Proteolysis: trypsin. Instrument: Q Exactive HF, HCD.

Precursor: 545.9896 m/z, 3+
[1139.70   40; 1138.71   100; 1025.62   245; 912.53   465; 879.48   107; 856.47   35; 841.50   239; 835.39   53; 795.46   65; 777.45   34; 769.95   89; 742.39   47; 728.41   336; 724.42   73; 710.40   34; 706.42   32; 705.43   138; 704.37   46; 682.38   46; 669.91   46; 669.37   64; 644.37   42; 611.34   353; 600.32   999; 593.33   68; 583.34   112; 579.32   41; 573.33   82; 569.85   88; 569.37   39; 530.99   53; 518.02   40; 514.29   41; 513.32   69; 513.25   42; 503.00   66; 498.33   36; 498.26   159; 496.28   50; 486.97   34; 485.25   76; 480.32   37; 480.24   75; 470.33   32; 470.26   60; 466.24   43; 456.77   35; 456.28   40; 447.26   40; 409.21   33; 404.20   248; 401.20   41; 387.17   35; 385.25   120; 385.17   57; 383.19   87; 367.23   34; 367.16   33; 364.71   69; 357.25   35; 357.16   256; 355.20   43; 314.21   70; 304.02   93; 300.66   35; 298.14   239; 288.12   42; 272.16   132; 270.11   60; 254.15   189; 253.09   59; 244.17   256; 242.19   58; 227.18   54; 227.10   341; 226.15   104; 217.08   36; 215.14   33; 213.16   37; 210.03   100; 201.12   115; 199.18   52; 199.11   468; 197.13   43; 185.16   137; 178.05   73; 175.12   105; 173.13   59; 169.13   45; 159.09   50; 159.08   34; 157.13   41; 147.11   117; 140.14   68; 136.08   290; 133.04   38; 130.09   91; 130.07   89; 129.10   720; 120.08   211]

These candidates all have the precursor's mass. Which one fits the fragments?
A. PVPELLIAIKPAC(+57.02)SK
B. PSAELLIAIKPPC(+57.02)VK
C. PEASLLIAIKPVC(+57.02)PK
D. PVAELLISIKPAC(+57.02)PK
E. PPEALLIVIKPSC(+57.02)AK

Choose C, PEASLLIAIKPVC(+57.02)PK. Totals of matched b and y ions: 3 for A, 18 for B, 24 for C, 5 for D and 2 for E.

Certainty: 99%
Labelled peaks: 129.10 y(1)-H2O; 130.09 y(1)-NH3; 133.04 immonium C(cam); 147.11 y(1); 159.08 int(AS); 169.13 int(PV-CO); 173.13 int(SL-CO); 197.13 int(PV); 199.11 a(2); 199.18 int(LL-CO); 201.12 int(SL); 226.15 y(2)-H2O; 227.10 b(2); 227.18 int(LL); 242.19 int(IK); 244.17 y(2); 254.15 int(ASL-H2O); 270.11 int(EAS-H2O); 272.16 int(ASL); 288.12 int(EAS); 298.14 b(3); 300.66 y(5)++; 314.21 int(SLL); 357.16 int(PVC(+57.02)); 364.71 y(6)++; 367.16 b(4)-H2O; 385.17 b(4); 385.25 int(ASLL); 387.17 y(3)-NH3; 401.20 int(EASL); 404.20 y(3); 456.77 y(8)++; 470.26 a(5); 480.24 b(5)-H2O; 485.25 y(4)-H2O; 498.26 b(5); 513.32 y(9)++; 569.85 y(10)++; 583.34 a(6); 593.33 b(6)-H2O; 600.32 y(5); 611.34 b(6); 669.91 y(12)++; 705.43 y(13)++; 724.42 b(7); 728.41 y(6); 769.95 y(14)++; 777.45 b(8)-H2O; 795.46 b(8); 841.50 y(7); 912.53 y(8); 1025.62 y(9); 1138.71 y(10)